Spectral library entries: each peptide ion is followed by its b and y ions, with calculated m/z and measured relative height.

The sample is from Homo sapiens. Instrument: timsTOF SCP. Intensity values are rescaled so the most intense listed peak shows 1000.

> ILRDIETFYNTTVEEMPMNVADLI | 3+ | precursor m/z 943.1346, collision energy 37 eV
775.402, int 1000 (y7)
848.433, int 941 (b14 2+)
740.430, int 808 (b6)
734.378, int 726 (b12 2+)
644.361, int 696 (y6)
1149.543, int 696 (b19 2+)
1027.001, int 682 (b17 2+)
1199.077, int 659 (b20 2+)
988.546, int 570 (b8)
1261.580, int 474 (y11)
530.318, int 459 (y5)
872.455, int 459 (y8)
1292.109, int 430 (b22 2+)
841.478, int 378 (b7)
912.954, int 311 (b15 2+)
1003.495, int 185 (y9)

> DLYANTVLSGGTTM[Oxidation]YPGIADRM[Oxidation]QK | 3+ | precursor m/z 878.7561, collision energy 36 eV
392.182, int 1000 (b3)
872.903, int 779 (y16 2+)
1203.575, int 569 (y22 2+)
463.219, int 534 (b4)
1122.043, int 529 (y21 2+)
800.877, int 490 (y14 2+)
929.445, int 466 (y17 2+)
1086.525, int 441 (y20 2+)
777.378, int 407 (b7)
978.979, int 387 (y18 2+)
829.387, int 377 (y15 2+)
977.494, int 368 (b9)
678.309, int 348 (b6)
1029.503, int 333 (y19 2+)
422.207, int 328 (y3)
577.262, int 328 (b5)
1192.584, int 284 (b12)
890.462, int 186 (b8)
1091.537, int 186 (b11)

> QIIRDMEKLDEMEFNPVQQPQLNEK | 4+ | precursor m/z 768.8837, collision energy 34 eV
492.759, int 1000 (y8 2+)
364.701, int 918 (y6 2+)
889.926, int 684 (b14 2+)
242.150, int 545 (b2)
686.350, int 536 (b11 2+)
946.948, int 474 (b15 2+)
503.282, int 464 (y4)
1045.008, int 459 (b17 2+)
390.198, int 445 (y3)
511.335, int 435 (b4)
915.938, int 411 (y15 2+)
626.362, int 387 (b5)
728.394, int 364 (y6)
856.452, int 302 (y7)
1083.579, int 201 (y9)
757.403, int 62 (b6)
984.511, int 57 (y8)